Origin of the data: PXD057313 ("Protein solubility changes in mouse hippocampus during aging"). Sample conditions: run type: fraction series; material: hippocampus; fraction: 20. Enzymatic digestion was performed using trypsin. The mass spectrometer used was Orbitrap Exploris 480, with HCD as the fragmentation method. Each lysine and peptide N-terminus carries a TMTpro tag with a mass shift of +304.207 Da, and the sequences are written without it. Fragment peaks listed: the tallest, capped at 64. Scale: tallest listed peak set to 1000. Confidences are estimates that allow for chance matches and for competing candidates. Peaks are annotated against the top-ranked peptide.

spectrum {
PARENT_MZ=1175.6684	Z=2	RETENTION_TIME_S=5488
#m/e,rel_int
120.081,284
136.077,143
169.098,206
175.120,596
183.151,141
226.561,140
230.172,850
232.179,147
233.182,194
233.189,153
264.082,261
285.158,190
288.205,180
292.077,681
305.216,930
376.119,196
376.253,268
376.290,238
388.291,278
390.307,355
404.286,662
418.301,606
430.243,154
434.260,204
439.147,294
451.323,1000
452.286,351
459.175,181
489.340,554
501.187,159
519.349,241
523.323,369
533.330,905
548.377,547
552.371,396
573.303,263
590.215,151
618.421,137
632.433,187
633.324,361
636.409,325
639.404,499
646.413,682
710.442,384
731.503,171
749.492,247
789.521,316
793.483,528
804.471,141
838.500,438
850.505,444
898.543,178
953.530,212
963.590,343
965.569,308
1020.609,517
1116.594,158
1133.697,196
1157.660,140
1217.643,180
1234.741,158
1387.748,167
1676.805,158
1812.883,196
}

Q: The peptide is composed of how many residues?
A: Residue count: 16.

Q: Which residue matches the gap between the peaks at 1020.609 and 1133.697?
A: A difference of 113.088 is observed; it matches leucine or isoleucine (L/I), residue mass 113.084.

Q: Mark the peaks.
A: 451.323: y1, 552.371: y2, 639.404: y3, 710.442: y4, 838.500: y5, 953.530: y6, 1116.594: y7, 1217.643: y8, 1387.748: y10, 404.286: b1, 533.330: b2, 646.413: b3, 793.483: b4, 850.505: b5, 963.590: b6, 1020.609: b7, 1133.697: b8, 1234.741: b9, 376.290: a1, 618.421: a3, 120.081: F immonium, 136.077: Y immonium, 305.216: cleaved tag

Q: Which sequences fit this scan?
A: VELFGLGITYDQASTK
Reliability: very strong, 99%
Other contenders: none in contention

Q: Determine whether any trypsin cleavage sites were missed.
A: Missed sites: 0.

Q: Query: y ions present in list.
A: y1, y2, y3, y4, y5, y6, y7, y8 and y10.

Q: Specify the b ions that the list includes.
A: b1, b2, b3, b4, b5, b6, b7, b8 and b9.

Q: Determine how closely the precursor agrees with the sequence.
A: Taking 1175.6611 as the calculated m/z, the error equals +6.2 ppm.